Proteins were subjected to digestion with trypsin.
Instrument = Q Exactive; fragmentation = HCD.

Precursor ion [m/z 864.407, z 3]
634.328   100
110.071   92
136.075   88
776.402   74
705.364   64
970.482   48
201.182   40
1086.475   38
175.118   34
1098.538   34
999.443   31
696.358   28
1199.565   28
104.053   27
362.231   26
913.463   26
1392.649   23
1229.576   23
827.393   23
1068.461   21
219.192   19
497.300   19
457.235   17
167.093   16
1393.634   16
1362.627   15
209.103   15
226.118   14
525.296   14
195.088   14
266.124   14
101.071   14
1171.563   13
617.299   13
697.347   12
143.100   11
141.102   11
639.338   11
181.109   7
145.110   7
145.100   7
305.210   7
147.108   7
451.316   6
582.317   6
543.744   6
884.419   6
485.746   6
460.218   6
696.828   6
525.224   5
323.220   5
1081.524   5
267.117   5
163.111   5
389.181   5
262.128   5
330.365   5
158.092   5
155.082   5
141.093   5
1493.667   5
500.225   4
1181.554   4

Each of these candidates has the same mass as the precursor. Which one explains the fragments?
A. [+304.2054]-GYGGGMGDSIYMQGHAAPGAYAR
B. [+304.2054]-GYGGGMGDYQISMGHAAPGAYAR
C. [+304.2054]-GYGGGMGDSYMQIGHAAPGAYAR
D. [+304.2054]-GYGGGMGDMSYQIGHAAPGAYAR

Answer: A, [+304.2054]-GYGGGMGDSIYMQGHAAPGAYAR. b and y ions matched in the spectrum: 24 for A, 16 for B, 17 for C and 16 for D.

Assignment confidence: confident
Ion assignments: 101.071 Imm-Q; 104.053 Imm-M; 110.071 Imm-H; 136.075 Imm-Y; 155.082 internal PG; 158.092 y1-NH3; 167.093 internal GH-CO; 175.118 y1; 181.109 internal HA-CO; 195.088 internal GH; 209.103 internal HA; 226.118 internal APG; 266.124 internal GHA; 305.210 whole tag; 362.231 b1; 389.181 internal PGAY; 457.235 y9^2+; 460.218 internal PGAYA; 485.746 y10^2+; 497.300 a2; 525.296 b2; 582.317 b3; 617.299 y6-NH3; 634.328 y6; 639.338 b4; 696.358 b5; 696.828 y13^2+; 705.364 y7; 776.402 y8; 827.393 b6; 884.419 b7; 913.463 y9; 970.482 y10; 999.443 b8; 1068.461 b9-H2O; 1081.524 y11-NH3; 1086.475 b9; 1098.538 y11; 1171.563 a10; 1181.554 b10-H2O; 1199.565 b10; 1229.576 y12; 1362.627 b11; 1392.649 y13; 1493.667 b12